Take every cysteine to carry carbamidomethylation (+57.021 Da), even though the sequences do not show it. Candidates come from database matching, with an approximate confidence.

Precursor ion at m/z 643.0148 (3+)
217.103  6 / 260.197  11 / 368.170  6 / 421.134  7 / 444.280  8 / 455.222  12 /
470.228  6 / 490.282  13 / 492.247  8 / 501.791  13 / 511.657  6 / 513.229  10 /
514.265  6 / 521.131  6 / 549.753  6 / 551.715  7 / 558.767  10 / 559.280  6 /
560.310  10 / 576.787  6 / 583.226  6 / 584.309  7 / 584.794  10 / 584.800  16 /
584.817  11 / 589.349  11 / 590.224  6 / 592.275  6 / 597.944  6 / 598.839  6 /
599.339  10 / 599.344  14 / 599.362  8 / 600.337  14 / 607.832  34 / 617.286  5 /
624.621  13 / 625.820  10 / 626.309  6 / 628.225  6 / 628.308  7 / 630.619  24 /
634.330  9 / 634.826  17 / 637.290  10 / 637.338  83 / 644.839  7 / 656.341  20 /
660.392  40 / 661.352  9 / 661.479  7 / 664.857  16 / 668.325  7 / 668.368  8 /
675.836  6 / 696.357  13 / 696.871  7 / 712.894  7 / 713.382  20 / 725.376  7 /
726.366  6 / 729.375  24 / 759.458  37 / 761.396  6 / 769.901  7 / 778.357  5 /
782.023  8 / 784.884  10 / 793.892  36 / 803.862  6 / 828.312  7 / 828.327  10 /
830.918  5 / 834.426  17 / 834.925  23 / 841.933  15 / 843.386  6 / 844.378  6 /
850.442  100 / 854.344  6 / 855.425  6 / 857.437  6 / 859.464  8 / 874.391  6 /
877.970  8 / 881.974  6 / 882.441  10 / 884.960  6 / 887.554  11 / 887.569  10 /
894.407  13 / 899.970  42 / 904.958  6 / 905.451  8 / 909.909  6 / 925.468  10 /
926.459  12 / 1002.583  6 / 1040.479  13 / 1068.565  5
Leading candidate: KVIEENPDDKVAVTELK
Posterior probability: 0.99
Modifications: none | Chemical formula: C84H143N21O30 | Theoretical neutral mass: 1926.0310 Da | Precursor mass error: -4.4 ppm | Share of listed intensity explained: 57% | Backbone bonds with an ion: 14 of 16 | Order not shown by the fragments: P7-D8, L16-K17
Interpreted peaks: 260.197 -> y2 | 444.280 -> y8++ | 490.282 -> y4 | 501.791 -> y9++ | 584.794 -> b10++ | 589.349 -> y5 | 598.839 -> y11-H2O++ | 599.339 -> b5 | 607.832 -> y11++ | 625.820 -> b11-NH3++ | 626.309 -> internal PDDKVA | 634.330 -> b11++ | 637.338 -> parent-NH3+++ | 656.341 -> y12-NH3++ | 660.392 -> y6 | 664.857 -> y12++ | 696.357 -> b6-NH3 | 713.382 -> b6 | 729.375 -> y13++ | 759.458 -> y7 | 761.396 -> b14-NH3++ | 769.901 -> b14++ | 784.884 -> y14-H2O++ | 793.892 -> y14++ | 834.426 -> b15++ | 834.925 -> b15++ 13C | 841.933 -> y15-NH3++ | 850.442 -> y15++ | 881.974 -> b16-H2O++ | 882.441 -> b16-NH3++ | 887.554 -> y8 | 899.970 -> y16++ | 925.468 -> b8 | 1002.583 -> y9 | 1040.479 -> b9

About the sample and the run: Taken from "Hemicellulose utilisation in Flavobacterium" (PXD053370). The sample is from Flavobacterium sp. F52. Experimental condition: strain: DSM2064 (UW101); material: whole cells; medium: minimal A medium with glucose. For digestion, trypsin was used. Measurements were performed with Orbitrap Fusion as the instrument.